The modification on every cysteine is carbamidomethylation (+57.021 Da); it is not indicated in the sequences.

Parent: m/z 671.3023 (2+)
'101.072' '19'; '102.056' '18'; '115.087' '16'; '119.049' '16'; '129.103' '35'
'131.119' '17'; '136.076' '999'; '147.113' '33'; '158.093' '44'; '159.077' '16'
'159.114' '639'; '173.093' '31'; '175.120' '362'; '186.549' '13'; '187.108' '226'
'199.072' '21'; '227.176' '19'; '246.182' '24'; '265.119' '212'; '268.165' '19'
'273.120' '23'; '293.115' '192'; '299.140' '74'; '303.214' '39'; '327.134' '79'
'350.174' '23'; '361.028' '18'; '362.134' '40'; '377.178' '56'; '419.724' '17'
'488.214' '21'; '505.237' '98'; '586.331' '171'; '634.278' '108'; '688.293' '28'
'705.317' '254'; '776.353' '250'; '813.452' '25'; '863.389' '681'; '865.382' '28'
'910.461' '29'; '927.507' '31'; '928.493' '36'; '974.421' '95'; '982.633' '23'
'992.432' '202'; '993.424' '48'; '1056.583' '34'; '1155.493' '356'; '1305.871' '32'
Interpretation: SVYESAAEQSDR
How sure: very strong
PTMs: none | Chemical formula: C54H84N16O24 | Monoisotopic mass: 1340.5844 Da | Intensity explained: 84% | Bonds covered: 9 of 11 | Protein match: Bifunctional NAD(P)H-hydrate repair enzyme (nnrD, A0AAE6M6G0) | Measured neutral mass: 1340.590 Da
Assignments:
mz,ion
101.07,Q immonium
102.06,E immonium
136.08,Y immonium
158.09,y1-NH3
159.08,SA internal
159.11,a2
175.12,y1
187.11,b2
265.12,YE-CO internal
273.12,y2-NH3
293.12,YE internal
350.17,b3
377.18,y3
488.21,y4-NH3
505.24,y4
634.28,y5
688.29,y6-NH3
705.32,y6
776.35,y7
863.39,y8
974.42,y9-H2O
992.43,y9
1155.49,y10

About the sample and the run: Recorded for this sample: material: cell pellet. Proteolysis was carried out with trypsin. The instrument used was Q Exactive.